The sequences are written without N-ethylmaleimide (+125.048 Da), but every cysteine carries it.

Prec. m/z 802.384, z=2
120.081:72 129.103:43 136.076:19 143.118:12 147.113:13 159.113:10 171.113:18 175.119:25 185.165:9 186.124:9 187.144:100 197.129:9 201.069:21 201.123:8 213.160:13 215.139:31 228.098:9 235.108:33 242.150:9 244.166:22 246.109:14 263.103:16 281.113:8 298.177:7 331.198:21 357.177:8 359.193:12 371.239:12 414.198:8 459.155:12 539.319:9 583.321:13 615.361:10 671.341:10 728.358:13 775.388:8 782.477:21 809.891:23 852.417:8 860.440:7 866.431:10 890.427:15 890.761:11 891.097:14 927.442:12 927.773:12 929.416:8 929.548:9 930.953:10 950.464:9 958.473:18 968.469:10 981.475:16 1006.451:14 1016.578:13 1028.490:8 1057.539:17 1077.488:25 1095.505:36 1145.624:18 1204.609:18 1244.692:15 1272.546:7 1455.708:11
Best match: IGADGLAFW(diox)YTTEK
Match probability: 70%
Not ruled out: none of these, probability 30%
Measured neutral mass: 1602.753 Da
Assigned peaks:
- imm F, 120.081
- y1-H2O, 129.103
- imm Y, 136.076
- a2, 143.118
- y1, 147.113
- b2, 171.113
- b3, 242.150
- b4, 357.177
- y3-H2O, 359.193
- b5, 414.198
- y7, 1006.451
- y8, 1077.488

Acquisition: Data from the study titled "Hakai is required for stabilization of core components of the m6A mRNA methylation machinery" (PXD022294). Species of origin: Drosophila melanogaster. Sample conditions: strain: S2R+; material: cells; genotype: control knockdown (lacZ dsRNA). The digesting enzyme was trypsin. Measured on Q Exactive Plus (HCD).